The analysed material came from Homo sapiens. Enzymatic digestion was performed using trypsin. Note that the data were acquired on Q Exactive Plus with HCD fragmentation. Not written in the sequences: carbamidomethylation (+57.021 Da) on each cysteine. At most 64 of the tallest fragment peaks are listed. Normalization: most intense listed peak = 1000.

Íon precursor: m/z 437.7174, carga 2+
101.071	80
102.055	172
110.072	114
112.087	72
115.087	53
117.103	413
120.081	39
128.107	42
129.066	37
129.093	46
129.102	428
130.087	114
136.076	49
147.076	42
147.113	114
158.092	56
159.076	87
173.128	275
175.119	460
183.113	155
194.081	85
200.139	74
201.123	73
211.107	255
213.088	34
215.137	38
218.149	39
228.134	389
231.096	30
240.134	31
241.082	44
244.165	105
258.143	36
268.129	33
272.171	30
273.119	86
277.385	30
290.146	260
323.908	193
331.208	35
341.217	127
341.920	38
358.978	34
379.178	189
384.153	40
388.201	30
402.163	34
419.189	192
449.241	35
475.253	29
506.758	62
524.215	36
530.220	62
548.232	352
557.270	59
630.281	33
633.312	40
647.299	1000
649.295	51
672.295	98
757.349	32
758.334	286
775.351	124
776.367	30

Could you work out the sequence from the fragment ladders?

The 2+ precursor ion, m/z 437.7174, has neutral mass 873.420 Da.

Start at 19.018 (water plus a proton) and follow the y series from the C-terminus:
y1 175.119: +156.101 = R
y2 290.146: +115.027 = D
y3 419.189: +129.043 = E
y4 548.232: +129.043 = E
y5 647.299: +99.067 = V
y6 775.351: +128.052 = Q
Between the last y ion and the whole peptide (MH+): 99.08 = V

The peptide in the match is VQVEEDR, at 873.419 Da by calculation.

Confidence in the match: 0.99
Matched peaks: 647.299 y5; 175.119 y1; 228.134 b2; 548.232 y4; 758.334 y6-NH3; 290.146 y2; 211.107 b2-NH3; 419.189 y3; 379.178 y6-H2O^2+; 102.055 Imm-E; 775.351 y6; 273.119 y2-NH3; 101.071 Imm-Q; 200.139 a2; 112.087 Imm-R-NH3; 530.220 y4-H2O; 158.092 y1-NH3; 402.163 y3-NH3; 757.349 y6-H2O